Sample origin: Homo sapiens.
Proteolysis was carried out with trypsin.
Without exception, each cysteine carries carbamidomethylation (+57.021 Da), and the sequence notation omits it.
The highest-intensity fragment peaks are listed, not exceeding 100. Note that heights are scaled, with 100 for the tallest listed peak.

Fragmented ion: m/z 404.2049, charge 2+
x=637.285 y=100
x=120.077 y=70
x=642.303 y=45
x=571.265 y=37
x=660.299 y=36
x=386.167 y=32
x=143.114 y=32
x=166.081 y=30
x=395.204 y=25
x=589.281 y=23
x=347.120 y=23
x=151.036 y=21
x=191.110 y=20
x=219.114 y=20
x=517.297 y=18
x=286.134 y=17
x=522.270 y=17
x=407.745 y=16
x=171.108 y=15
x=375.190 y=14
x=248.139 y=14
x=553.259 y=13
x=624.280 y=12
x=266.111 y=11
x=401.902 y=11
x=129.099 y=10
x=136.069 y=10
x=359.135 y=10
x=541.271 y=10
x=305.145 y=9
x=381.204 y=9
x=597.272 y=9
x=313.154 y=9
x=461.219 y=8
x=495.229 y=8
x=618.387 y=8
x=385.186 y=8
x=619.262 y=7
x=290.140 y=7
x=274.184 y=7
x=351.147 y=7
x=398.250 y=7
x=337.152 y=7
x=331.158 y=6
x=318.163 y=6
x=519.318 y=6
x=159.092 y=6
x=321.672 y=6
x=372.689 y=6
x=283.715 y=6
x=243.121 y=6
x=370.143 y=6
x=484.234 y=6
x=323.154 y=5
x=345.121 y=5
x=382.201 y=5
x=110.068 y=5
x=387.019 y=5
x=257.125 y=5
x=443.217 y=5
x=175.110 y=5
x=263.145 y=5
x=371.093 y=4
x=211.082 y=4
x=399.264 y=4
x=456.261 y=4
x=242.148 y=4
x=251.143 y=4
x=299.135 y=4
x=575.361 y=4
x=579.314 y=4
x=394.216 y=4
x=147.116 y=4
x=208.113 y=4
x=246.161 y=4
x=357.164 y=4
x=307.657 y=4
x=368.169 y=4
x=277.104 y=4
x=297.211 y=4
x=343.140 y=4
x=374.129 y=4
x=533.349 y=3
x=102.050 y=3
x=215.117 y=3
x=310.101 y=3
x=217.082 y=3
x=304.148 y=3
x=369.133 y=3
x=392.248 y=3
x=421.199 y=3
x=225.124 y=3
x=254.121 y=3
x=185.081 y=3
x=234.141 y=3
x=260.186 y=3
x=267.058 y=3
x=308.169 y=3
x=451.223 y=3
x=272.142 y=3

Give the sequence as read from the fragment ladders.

Precursor m/z 404.2049, charge 2+, neutral mass 806.395 Da.

Starting from water plus a proton (19.018), the y series reads from the C-terminus:
y1 166.081: +147.063 = F
y? 461.219: +295.138 = unidentified residues
y? 589.281: +128.062 = Q
y? 660.299: +71.018 = A
Mass difference, last y ion to MH+: 147.10 = F

The b ladder begins at 1.007 (a proton) and is read from the N-terminus:
b2 219.114: +218.107 = a gap that could be A + F
b4 484.234: +265.120 = a gap that could be H + Q
b5 541.271: +57.037 = G
b6 642.303: +101.032 = T
What is left from the last b ion to MH+ less water: 147.09 = F

The complement of y 461.219 lies 137.04 from b 484.234: H

The peptide assignment is FAQHGTF, for which the calculated mass is 806.371 Da.

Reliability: almost certain, 99%
Assignments: 120.077 is a(1); 166.081 is y(1); 219.114 is b(2); 286.134 is y(5)-H2O++; 313.154 is b(6)-NH3++; 323.154 is int(QHG); 395.204 is precursor-H2O++; 443.217 is y(4)-H2O; 461.219 is y(4); 484.234 is b(4); 541.271 is b(5); 571.265 is y(5)-H2O; 589.281 is y(5); 624.280 is b(6)-H2O; 642.303 is b(6); 660.299 is y(6)